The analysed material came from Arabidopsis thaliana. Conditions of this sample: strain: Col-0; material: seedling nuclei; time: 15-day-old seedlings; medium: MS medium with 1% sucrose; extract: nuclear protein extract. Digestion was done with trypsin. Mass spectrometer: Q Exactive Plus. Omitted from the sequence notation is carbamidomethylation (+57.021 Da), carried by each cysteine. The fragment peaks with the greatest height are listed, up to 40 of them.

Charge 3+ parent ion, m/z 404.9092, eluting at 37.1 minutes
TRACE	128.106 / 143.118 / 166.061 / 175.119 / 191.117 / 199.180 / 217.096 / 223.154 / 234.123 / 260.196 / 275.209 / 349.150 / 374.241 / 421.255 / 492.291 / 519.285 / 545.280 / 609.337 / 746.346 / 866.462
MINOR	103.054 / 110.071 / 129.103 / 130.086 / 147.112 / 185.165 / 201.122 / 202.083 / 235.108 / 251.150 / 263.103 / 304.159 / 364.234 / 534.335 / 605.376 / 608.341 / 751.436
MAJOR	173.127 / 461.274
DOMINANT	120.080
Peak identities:
mz,ion
147.112,y1
260.196,y2
374.241,y3
461.274,y4
608.341,y5
251.150,b2
364.234,b3
534.335,b5
605.376,b6
129.103,y1-H2O
130.086,y1-NH3
223.154,a2
202.083,internal SN
217.096,internal FS-H2O
235.108,internal FS
349.150,internal FSN
421.255,internal HILG
110.071,H immonium
120.080,F immonium
Peptide call: IHILGAFSNIK - confident
PTMs: none | Theoretical neutral mass: 1211.7026 Da | Explained intensity: 67% | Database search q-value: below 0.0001 | Source protein: At3g13230 (At3g13230, Q9LTU6) | Protein's organism: Arabidopsis thaliana | Observed mass: 1211.706 Da